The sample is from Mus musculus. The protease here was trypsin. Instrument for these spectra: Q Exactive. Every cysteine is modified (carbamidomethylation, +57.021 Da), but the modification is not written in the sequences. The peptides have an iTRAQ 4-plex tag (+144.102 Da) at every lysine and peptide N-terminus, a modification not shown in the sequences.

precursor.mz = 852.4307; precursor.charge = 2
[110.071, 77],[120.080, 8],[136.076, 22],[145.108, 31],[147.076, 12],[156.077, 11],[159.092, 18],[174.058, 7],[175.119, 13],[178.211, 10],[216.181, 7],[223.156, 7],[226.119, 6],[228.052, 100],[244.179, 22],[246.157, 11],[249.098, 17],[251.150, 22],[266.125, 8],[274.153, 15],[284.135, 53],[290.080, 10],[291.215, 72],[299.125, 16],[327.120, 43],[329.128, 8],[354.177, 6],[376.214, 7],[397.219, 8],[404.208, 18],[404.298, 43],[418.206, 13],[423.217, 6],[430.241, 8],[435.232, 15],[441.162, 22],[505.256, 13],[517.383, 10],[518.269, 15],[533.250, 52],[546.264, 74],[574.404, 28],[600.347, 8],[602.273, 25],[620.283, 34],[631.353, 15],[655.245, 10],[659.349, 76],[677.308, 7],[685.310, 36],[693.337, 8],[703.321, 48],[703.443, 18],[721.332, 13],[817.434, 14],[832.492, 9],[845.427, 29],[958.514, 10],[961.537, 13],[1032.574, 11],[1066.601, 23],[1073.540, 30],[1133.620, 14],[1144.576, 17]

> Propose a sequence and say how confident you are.
ESGQLWLDAYLHQ
Assignment confidence: 99%

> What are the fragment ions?
110.071 (H immonium); 659.349 (b5); 546.264 (b4); 284.135 (y2); 145.108 (tag ion); 1073.540 (b8); 845.427 (b6); 136.076 (Y immonium); 159.092 (W immonium); 1144.576 (b9); 274.153 (b1); 631.353 (a5); 518.269 (a4); 817.434 (a6); 418.206 (b3); 147.076 (y1); 246.157 (a1); 958.514 (b7); 397.219 (y3); 266.125 (y2-H2O)

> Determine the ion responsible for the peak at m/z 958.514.
m/z 958.514, ion b7, the first 7 residues (ESGQLWL), charge 1+.

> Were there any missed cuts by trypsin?
No, none.

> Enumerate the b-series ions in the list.
b1, b3, b4, b5, b6, b7, b8 and b9.